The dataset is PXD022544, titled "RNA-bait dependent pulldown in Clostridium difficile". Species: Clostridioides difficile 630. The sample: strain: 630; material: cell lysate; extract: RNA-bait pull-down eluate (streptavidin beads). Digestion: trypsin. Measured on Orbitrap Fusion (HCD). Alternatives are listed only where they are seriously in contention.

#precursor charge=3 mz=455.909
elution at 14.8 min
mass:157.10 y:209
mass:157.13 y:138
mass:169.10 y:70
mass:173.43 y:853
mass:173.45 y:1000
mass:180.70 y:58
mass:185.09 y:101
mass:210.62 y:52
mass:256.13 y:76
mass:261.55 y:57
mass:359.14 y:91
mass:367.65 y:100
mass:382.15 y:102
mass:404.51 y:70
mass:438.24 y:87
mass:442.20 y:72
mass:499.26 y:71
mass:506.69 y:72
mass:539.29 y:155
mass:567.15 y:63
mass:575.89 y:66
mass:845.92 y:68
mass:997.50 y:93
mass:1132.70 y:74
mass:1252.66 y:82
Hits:
* SPAISENKTGPHK	90%
Mods: none
Elemental formula: C58H96N18O20
Cleavages seen: 5 of 12
Protein's organism: Clostridioides difficile
Neutral mass: 1364.705 Da
Assignments:
438.24,y4
539.29,y5
997.50,y9
499.26,y9++
185.09,b2
256.13,b3
157.10,a2